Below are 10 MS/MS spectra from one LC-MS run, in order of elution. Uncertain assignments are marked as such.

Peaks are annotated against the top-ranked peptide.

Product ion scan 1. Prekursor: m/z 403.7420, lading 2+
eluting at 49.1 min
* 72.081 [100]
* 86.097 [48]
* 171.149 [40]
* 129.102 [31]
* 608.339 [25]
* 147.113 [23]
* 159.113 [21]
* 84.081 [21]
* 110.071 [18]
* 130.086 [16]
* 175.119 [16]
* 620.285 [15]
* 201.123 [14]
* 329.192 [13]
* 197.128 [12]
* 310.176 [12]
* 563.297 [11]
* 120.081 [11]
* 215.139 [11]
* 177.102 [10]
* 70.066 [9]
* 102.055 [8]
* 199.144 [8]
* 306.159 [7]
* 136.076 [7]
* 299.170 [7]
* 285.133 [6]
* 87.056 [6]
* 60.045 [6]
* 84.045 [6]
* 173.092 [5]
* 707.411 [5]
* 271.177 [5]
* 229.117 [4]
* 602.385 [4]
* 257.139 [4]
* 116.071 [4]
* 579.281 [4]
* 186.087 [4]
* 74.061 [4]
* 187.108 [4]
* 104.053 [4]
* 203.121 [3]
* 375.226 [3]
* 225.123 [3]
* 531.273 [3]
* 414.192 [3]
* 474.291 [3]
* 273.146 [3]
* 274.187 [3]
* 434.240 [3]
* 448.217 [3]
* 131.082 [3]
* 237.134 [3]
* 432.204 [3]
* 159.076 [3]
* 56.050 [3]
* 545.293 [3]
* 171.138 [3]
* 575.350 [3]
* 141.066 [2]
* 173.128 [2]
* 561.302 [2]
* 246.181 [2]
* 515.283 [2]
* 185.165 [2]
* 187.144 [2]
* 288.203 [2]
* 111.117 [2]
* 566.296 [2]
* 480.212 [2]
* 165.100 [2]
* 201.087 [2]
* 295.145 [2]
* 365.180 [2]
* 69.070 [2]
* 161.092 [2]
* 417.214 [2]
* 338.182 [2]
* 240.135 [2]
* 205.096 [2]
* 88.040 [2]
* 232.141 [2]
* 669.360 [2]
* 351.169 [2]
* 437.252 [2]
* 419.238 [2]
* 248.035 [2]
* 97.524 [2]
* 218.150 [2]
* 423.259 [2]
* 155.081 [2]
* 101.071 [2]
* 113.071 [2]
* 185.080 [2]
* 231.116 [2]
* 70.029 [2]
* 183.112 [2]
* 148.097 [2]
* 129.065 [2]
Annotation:
- y1, 147.113
- y2, 246.181
- y4, 474.291
- y5, 602.385
- y6++, 375.226
- b2, 205.096
- b4, 448.217
- b5, 561.302
- y1-H2O, 129.102
- y1-NH3, 130.086
- a2, 177.102
- imm. V, 72.081
- imm. K-NH3, 84.081
- imm. L/I, 86.097
- imm. D, 88.040
- imm. F, 120.081
Rank 1: GFKDIVK
Match confidence: 80%

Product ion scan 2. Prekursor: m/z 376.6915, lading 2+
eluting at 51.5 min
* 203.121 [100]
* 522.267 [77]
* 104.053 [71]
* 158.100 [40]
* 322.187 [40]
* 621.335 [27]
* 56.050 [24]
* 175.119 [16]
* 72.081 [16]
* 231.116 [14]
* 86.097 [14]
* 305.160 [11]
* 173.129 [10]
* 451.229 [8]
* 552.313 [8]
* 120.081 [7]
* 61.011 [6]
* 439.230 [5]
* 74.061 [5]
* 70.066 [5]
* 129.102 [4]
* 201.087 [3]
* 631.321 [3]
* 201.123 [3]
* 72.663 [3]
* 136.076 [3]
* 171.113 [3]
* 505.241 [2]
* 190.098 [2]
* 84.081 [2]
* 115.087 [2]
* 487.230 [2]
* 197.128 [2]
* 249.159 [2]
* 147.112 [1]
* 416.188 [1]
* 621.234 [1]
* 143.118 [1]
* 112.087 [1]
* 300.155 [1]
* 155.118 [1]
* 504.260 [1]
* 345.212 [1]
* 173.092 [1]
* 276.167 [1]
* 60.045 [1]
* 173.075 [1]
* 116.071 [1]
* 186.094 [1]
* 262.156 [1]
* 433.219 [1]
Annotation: no assignments
Rank 1: no confident match

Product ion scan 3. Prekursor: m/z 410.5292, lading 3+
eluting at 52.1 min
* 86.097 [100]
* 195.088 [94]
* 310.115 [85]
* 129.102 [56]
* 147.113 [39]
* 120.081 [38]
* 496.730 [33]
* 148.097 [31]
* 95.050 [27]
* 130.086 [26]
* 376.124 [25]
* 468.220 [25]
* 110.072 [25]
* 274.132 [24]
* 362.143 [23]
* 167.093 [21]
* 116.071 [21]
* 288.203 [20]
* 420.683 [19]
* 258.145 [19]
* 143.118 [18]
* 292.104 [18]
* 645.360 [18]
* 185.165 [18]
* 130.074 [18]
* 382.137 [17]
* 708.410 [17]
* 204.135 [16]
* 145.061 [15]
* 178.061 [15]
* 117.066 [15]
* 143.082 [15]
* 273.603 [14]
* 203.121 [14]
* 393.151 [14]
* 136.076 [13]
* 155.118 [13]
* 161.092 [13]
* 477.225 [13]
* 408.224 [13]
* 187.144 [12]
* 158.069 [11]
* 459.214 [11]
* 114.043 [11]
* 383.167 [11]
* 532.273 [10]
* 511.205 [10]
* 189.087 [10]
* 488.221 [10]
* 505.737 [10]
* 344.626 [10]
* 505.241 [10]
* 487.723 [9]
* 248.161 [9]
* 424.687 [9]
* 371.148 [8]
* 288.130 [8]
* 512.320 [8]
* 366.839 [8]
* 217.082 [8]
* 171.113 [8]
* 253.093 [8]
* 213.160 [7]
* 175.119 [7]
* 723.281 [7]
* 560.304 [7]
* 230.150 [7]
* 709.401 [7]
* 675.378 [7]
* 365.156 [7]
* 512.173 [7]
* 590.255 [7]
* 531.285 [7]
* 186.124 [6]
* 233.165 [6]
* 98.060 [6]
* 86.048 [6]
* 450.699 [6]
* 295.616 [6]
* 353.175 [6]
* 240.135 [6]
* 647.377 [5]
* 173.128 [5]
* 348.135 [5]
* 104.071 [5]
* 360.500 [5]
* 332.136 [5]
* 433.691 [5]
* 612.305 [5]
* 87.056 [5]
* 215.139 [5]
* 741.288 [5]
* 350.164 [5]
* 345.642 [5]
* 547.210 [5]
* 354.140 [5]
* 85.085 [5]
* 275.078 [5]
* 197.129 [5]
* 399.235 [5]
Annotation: no assignments
Rank 1: no peptide assigned

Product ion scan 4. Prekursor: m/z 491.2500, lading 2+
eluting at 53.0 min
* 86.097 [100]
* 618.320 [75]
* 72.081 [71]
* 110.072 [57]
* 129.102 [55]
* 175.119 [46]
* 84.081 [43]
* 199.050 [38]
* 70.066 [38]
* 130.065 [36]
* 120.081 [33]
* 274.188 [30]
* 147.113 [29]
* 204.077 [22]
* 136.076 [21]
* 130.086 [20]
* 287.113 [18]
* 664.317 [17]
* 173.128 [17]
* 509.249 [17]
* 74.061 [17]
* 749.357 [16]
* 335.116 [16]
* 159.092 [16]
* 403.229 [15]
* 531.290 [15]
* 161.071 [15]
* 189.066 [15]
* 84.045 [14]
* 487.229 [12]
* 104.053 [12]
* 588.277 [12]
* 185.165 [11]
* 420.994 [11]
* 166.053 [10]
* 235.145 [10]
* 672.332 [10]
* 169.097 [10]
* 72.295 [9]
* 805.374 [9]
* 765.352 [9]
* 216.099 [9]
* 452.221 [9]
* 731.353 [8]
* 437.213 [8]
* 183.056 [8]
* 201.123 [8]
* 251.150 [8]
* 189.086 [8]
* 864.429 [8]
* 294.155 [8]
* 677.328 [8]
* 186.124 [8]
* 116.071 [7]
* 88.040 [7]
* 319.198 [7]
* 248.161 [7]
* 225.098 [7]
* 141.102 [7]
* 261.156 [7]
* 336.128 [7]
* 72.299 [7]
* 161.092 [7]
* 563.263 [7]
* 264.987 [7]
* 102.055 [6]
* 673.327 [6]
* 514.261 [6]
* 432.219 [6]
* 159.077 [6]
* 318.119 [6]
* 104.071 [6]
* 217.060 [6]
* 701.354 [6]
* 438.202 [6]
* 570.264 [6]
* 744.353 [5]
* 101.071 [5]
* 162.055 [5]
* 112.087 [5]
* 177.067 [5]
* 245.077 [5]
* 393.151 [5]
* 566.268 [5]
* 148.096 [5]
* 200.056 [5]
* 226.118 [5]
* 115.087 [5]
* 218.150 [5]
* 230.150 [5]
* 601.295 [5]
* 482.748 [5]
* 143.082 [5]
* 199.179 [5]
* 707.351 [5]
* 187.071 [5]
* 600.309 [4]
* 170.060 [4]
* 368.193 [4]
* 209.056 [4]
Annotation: no assignments
Rank 1: no confident match

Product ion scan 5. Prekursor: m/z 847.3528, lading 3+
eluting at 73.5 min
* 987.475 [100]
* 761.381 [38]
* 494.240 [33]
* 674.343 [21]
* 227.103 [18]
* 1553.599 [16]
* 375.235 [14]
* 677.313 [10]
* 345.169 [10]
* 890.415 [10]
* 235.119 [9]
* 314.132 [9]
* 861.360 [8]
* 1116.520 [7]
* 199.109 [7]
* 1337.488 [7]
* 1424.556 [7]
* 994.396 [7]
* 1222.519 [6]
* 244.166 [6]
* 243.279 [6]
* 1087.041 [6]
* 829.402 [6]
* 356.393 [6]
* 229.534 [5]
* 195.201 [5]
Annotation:
- y3, 375.235
- y6, 674.343
- y7, 761.381
- y8, 890.415
- y9, 987.475
- y9++, 494.240
- y10, 1116.520
- b2, 235.119
- b5, 677.313
- b8, 994.396
- b12, 1337.488
- b13, 1424.556
- b14, 1553.599
- b3-H2O, 345.169
- b7-H2O, 861.360
- internal-EP-CO, 199.109
- internal-EP, 227.103
- internal-SEP, 314.132
Rank 1: HPQWQSDDGGDNSEPESPSDSLR
Match confidence: 90%
Error: -4.6 ppm; Explained intensity: 88%; Protein: Sucrose-phosphate synthase 1 (SPS1, Q94BT0)

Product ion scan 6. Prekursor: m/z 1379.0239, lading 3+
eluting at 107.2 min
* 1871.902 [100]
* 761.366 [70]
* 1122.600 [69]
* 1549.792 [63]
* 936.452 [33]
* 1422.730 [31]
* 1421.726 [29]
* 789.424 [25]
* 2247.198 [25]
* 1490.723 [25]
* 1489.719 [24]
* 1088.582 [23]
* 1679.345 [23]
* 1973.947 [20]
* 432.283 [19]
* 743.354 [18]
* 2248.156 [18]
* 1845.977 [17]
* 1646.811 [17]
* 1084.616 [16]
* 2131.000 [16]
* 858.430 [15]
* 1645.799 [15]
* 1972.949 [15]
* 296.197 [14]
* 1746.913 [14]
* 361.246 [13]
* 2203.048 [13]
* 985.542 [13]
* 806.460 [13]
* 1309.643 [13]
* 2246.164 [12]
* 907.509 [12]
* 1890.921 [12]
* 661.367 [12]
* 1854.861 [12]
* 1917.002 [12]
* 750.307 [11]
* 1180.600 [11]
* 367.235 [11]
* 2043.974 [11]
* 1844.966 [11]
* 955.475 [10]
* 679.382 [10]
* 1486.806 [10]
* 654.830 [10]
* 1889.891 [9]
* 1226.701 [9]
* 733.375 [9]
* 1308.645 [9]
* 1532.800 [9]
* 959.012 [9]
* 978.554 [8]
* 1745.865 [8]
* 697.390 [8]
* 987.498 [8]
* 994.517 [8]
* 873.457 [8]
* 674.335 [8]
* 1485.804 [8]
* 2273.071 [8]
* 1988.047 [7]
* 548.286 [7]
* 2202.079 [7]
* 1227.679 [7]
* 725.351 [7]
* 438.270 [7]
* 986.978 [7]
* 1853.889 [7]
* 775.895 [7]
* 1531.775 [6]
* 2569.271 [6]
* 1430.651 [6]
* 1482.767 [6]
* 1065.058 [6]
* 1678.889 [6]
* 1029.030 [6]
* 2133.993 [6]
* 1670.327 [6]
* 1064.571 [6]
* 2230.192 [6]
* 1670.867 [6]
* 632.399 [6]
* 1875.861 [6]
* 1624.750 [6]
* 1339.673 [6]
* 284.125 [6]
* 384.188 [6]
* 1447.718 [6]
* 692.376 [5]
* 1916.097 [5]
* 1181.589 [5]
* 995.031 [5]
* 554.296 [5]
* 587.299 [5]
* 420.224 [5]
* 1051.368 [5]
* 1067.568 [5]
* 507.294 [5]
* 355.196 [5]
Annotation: no assignments
Rank 1: unassigned

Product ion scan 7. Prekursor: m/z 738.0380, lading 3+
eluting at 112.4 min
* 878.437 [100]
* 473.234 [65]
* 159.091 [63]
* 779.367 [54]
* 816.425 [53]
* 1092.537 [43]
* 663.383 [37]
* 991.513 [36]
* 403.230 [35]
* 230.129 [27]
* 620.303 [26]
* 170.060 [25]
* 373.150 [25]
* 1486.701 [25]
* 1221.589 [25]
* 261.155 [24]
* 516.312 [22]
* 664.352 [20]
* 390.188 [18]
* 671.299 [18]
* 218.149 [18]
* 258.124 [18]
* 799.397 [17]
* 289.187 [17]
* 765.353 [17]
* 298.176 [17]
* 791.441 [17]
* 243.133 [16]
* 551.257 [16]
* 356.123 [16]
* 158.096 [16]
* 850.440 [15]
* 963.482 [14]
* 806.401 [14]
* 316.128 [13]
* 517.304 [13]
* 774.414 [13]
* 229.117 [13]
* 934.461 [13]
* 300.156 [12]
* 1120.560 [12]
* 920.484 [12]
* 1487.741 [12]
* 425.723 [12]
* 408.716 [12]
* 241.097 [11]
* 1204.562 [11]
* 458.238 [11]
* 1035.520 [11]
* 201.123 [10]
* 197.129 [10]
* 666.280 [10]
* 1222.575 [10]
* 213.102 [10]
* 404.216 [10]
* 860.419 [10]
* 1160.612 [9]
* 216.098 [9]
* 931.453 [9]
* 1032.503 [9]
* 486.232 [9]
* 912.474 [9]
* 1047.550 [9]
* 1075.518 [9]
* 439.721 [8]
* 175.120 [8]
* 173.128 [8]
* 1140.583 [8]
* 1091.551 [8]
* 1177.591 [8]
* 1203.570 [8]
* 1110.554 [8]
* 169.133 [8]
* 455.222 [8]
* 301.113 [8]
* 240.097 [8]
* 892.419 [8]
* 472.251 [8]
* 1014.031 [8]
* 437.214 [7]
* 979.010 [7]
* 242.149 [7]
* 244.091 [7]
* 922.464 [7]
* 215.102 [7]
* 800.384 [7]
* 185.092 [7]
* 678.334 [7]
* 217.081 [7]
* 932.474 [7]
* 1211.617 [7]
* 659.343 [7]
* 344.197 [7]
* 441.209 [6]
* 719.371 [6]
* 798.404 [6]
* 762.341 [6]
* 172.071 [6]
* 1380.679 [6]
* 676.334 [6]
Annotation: no assignments
Rank 1: no confident match

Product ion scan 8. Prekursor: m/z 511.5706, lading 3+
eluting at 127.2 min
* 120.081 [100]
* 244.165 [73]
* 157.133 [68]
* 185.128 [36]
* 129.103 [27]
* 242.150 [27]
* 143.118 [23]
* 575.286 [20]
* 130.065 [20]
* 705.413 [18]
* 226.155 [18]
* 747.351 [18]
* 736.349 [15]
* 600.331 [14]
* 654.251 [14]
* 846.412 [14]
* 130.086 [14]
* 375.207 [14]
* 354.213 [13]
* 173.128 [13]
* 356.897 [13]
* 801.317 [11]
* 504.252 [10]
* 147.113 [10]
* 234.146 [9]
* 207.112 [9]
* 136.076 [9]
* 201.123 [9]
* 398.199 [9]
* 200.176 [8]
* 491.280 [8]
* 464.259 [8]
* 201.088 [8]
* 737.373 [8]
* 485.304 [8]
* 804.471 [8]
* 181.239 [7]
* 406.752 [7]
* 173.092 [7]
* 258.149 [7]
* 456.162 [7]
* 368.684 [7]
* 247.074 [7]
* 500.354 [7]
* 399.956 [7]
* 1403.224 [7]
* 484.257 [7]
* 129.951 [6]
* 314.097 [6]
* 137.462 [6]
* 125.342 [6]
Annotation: no assignments
Rank 1: not identified
Part of the spectrum fits: KGPAFMDVLAEMPK, charge 3, m/z 511.93; its peaks: y1 147.113, y2 244.165, b4 354.213, y3 375.207, y4 504.252, y5 575.286, b7 747.351, b8 846.412

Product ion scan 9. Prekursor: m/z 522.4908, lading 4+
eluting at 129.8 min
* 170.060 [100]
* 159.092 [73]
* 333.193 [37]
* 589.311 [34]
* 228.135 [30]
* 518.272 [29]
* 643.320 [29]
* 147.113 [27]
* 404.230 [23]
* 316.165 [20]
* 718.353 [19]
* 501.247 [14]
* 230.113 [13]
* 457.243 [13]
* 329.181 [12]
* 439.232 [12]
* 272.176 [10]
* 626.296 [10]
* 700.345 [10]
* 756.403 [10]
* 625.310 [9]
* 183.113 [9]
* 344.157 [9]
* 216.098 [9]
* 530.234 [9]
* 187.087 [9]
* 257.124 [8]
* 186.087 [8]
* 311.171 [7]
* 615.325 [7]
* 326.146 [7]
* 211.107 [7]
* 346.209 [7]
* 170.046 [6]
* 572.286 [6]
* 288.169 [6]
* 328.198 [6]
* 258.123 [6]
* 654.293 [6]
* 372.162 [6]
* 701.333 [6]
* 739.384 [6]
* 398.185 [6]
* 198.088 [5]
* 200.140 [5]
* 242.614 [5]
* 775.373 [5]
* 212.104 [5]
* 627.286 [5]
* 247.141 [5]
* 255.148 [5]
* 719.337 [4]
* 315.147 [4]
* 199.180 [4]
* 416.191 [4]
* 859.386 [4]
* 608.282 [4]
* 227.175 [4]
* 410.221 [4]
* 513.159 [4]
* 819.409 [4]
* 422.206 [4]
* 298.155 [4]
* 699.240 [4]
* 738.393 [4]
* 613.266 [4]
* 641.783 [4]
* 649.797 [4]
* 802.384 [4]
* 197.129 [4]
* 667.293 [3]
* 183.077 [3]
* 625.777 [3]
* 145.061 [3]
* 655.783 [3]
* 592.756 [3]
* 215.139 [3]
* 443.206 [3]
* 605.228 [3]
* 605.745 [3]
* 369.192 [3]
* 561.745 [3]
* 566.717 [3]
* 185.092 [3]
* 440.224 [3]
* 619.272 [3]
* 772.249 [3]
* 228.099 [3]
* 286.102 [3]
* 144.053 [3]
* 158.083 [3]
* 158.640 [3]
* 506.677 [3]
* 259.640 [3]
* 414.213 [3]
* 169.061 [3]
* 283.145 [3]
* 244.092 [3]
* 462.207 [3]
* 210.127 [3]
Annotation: no assignments
Rank 1: no confident match

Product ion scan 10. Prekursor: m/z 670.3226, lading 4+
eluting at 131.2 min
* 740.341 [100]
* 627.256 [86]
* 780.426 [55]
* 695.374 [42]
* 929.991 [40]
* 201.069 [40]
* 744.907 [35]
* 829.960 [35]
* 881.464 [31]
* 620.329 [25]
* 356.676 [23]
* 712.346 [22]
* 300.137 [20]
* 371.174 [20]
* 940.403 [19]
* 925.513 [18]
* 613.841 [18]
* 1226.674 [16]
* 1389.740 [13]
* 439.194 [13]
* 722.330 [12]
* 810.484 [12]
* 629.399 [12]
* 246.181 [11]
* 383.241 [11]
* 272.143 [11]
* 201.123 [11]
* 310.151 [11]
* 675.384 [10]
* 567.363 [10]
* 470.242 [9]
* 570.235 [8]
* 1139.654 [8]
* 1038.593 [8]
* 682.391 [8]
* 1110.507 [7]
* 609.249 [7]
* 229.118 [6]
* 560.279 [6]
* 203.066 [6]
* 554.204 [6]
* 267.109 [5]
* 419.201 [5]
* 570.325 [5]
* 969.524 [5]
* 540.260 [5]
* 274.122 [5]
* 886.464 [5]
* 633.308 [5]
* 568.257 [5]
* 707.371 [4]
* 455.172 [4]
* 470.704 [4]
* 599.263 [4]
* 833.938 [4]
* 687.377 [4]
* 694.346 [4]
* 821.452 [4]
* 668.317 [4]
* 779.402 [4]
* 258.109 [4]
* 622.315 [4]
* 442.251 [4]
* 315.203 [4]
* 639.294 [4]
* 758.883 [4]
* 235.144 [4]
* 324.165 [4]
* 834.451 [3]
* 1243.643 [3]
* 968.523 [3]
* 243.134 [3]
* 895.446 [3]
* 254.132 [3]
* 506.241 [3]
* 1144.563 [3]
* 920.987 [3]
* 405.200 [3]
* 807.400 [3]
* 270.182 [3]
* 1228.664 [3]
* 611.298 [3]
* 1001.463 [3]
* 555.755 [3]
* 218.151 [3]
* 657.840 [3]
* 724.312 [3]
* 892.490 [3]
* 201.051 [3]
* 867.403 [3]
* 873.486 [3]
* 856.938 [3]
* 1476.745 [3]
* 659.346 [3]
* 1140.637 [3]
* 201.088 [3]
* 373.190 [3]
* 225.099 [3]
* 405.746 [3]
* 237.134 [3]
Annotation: no assignments
Rank 1: no peptide assigned

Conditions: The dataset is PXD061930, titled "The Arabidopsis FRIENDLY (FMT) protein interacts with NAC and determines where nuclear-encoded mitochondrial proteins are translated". Derived from Arabidopsis thaliana. Conditions of this sample: material: seedlings; time: 8 days growth, 6 h biotin labelling; medium: liquid medium; extract: streptavidin-purified biotinylated proteins, on-bead trypsin digest. Proteins were digested with trypsin. Run on Q Exactive Plus.